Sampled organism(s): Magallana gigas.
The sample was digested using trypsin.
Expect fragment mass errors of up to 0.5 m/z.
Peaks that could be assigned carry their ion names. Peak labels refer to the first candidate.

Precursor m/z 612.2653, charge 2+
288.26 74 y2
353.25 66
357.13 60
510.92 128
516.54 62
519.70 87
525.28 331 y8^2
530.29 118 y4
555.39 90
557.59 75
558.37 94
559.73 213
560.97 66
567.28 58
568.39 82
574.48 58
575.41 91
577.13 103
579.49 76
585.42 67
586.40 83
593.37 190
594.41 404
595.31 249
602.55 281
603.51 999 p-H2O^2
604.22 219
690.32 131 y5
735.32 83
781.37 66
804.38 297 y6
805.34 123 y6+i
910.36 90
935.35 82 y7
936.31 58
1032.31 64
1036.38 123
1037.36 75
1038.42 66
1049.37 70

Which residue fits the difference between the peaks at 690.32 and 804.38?
Observed 114.06, residue mass 114.04, matched to asparagine (N).

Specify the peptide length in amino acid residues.
10 residues in total.

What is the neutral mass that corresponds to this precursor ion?
1222.516 Da, calculated as (m/z − 1.00728) × 2.

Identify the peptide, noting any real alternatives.
* SSNMNC[Carbamidomethyl]NQIR (prob. 99%)

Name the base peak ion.
It is p-H2O^2 at m/z 603.51: the whole peptide after loss of water.

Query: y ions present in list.
y2, y4, y5, y6, y7 and y8.

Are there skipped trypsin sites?
Missed sites: 0.